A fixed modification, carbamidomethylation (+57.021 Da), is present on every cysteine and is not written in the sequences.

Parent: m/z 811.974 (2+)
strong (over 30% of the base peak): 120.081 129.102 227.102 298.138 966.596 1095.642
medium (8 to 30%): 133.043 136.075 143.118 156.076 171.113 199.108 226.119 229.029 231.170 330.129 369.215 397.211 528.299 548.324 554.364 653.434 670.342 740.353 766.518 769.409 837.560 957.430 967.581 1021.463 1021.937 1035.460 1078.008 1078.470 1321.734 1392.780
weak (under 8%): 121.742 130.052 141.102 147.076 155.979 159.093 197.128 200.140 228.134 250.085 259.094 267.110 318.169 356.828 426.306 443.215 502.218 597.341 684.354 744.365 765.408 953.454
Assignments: 231.170: y2, 528.299: y5, 426.306: b4, 554.364: b5, 653.434: b6, 766.518: b7, 837.560: b8, 966.596: b9, 1095.642: b10, 548.324: b10++, 1321.734: b12, 1392.780: b13, 298.138: internal PEA, 330.129: internal AEE, 397.211: internal PEAV, 443.215: internal LAEE
Rank 1: KVVVQVLAEEPEAVL 99%
Theoretical neutral mass: 1621.9291 Da | Bond coverage: 9 of 14 | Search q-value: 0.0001 | Protein match: Fatty acid synthase (FASN, P49327) | Protein positions: 1851-1865

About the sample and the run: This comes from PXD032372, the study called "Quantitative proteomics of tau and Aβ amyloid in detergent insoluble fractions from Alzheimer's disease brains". The sample under study is from Homo sapiens. Recorded for this sample: material: frontal cortex; clinical group: Alzheimer's disease. Proteins were cut into peptides with Lys-N. Acquired on Orbitrap Eclipse with HCD.